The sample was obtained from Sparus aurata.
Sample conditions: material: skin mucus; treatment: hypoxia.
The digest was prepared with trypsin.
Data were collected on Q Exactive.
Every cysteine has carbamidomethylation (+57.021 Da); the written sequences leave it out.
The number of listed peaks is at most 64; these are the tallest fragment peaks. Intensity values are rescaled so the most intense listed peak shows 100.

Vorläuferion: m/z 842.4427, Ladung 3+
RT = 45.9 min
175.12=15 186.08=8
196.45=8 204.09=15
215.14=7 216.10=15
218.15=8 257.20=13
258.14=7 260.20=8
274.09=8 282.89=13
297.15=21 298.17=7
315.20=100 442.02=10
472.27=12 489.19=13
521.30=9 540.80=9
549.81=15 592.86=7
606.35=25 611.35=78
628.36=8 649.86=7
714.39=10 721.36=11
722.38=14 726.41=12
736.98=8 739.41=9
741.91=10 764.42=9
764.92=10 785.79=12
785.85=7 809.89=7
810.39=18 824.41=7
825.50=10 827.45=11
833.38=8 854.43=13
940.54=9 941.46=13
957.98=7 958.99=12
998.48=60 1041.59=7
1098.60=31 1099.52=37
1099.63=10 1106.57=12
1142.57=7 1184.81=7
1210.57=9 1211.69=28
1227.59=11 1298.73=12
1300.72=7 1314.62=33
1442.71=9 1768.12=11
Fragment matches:
y2 +AK 218.15
y3 +P 315.20
y6 +PAQ 611.35
y7 +Q 739.41
y8 +D 854.43
y9 +S 941.46
y10 +G 998.48
y11 +T 1099.52
y12 +Q 1227.59
y13 +S 1314.62
b2 +KK 257.20
b7 726.41
b8 +T 827.45
b9 +L 940.54
b10 +T 1041.59
b10(2+) 521.30
b11 +G 1098.60
b11(2+) 549.81
b12 +I 1211.69
b12(2+) 606.35
b13 +S 1298.73
b13(2+) 649.86
b15(2+) +QT 764.42
b19(2+) 957.98
y3-NH3 298.17
y7-NH3 722.38
y12-NH3 1210.57
b11-H2O(2+) 540.80
int. TL 215.14
int. SQ 216.10
int. GVT 258.14
int. QPA 297.15
b15(2+) M+1 764.92
Match: KKPSEGVTLTGISQTGSDQPAQPAK - 0.99
Modifications: none
Calculated monoisotopic mass: 2524.3133 Da
Precursor error: -2.8 ppm
Explained intensity: 68%
Backbone bonds with an ion: 16 of 24
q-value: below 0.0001
Protein match: Protein kinase C and casein kinase substrate in neurons 2 (PACSIN2, A0A671VY08)
Protein positions: 333-357
Protein's organism: Sparus aurata
Neutral mass: 2524.306 Da
Residues the ladder does not order: P3-V7, P20-Q22, A24-K25